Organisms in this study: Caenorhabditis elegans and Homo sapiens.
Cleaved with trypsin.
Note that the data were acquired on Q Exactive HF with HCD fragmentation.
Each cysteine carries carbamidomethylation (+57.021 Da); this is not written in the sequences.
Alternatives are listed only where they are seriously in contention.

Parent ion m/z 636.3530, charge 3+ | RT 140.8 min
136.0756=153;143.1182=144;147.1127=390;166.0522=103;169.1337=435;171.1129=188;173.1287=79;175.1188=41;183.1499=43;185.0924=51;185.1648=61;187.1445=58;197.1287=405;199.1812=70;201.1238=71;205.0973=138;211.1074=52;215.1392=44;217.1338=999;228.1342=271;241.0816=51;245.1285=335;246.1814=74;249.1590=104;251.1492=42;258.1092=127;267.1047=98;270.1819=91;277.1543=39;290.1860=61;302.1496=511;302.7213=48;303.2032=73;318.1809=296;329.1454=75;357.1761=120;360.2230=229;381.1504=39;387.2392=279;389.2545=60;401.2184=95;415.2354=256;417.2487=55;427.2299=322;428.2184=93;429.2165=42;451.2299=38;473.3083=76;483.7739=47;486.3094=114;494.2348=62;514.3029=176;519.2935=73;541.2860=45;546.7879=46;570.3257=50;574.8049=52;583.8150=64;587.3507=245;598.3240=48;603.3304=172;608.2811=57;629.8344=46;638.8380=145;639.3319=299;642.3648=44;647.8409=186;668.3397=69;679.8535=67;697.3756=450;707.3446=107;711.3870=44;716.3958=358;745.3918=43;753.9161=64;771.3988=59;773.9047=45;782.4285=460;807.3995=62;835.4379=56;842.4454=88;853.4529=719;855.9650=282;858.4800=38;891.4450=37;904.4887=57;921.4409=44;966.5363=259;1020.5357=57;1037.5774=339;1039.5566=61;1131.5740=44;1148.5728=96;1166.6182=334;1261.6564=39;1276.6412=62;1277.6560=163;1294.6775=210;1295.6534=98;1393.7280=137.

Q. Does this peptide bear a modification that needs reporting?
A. None.

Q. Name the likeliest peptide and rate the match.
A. VPFGIVQEAIHENLGGVK, probability 99%

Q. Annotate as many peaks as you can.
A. 147.1127 (y1); 246.1814 (y2); 303.2032 (y3); 360.2230 (y4); 473.3083 (y5); 587.3507 (y6); 716.3958 (y7); 853.4529 (y8); 427.2299 (y8++); 966.5363 (y9); 483.7739 (y9++); 1037.5774 (y10); 519.2935 (y10++); 1166.6182 (y11); 583.8150 (y11++); 1294.6775 (y12); 647.8409 (y12++); 697.3756 (y13++); 753.9161 (y14++); 782.4285 (y15++); 855.9650 (y16++); 904.4887 (y17++); 603.3304 (y17+++); 197.1287 (b2); 401.2184 (b4); 514.3029 (b5); 570.3257 (y6-NH3); 835.4379 (y8-H2O); 574.8049 (y11-H2O++); 1277.6560 (y12-NH3); 638.8380 (y12-H2O++); 639.3319 (y12-NH3++); 169.1337 (a2); 486.3094 (a5); 143.1182 (int. GI-CO); 171.1129 (int. GI); 205.0973 (int. FG); 217.1338 (int. PF-CO); 228.1342 (int. VQ); 245.1285 (int. PF); 251.1492 (int. IH); 258.1092 (int. QE); 270.1819 (int. GIV); 302.1496 (int. PFG); 318.1809 (int. FGI); 329.1454 (int. QEA); 357.1761 (int. VQE); 381.1504 (int. HEN); 415.2354 (int. PFGI); 417.2487 (int. FGIV); 451.2299 (int. EAIH); 494.2348 (int. IHEN); 642.3648 (int. PFGIVQ)